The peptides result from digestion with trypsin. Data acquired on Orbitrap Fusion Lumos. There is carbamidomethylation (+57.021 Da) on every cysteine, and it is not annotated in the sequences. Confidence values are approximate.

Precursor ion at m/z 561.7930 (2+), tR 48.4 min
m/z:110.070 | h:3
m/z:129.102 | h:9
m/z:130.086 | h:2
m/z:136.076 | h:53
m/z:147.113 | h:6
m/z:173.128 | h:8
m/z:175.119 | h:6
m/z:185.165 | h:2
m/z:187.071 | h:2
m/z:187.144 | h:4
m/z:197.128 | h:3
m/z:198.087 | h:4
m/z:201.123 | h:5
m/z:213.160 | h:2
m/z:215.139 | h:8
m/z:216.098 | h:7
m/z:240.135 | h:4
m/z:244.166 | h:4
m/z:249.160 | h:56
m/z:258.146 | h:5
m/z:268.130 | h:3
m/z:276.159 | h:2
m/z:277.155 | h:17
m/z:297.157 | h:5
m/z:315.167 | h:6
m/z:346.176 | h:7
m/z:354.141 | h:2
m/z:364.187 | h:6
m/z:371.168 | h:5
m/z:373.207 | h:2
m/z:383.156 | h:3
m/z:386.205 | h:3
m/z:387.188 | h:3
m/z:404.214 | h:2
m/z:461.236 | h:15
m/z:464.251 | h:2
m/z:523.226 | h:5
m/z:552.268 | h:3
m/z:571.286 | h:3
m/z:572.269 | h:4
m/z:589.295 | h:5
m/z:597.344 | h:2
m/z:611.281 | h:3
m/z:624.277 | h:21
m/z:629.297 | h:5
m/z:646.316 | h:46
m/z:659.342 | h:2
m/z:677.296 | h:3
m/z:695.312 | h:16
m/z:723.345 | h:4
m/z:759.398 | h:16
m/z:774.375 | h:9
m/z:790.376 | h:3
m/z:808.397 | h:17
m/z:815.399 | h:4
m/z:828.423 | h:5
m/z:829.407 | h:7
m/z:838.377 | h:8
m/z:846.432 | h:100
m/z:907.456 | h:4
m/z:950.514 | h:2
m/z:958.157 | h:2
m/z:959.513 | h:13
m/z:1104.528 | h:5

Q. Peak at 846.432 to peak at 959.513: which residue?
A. The spacing comes out at 113.081. That corresponds to leucine or isoleucine (L/I), residue mass 113.084.

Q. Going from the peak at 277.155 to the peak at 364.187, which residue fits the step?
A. Here the gap is 87.032, a match for serine (S) with its residue mass of 87.032.

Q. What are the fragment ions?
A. 147.11 is y1; 276.16 is y2; 404.21 is y3; 461.24 is y4; 589.30 is y5; 646.32 is y6; 759.40 is y7; 846.43 is y8; 959.51 is y9; 277.16 is b2; 364.19 is b3; 129.10 is y1-18; 130.09 is y1-17; 258.15 is y2-18; 386.21 is y3-18; 387.19 is y3-17; 571.29 is y5-18; 572.27 is y5-17; 828.42 is y8-18; 346.18 is b3-18; 249.16 is a2; 173.13 is internal-LS-28; 201.12 is internal-LS; 371.17 is internal-GQGQ; 136.08 is imm. Y

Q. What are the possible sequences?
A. YLSLGQGQEK (high, 99%)

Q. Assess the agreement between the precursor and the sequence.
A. Calc. m/z 561.7931, error -0.2 ppm.

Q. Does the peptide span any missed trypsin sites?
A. No site was missed.

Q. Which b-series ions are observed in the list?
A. b2 and b3.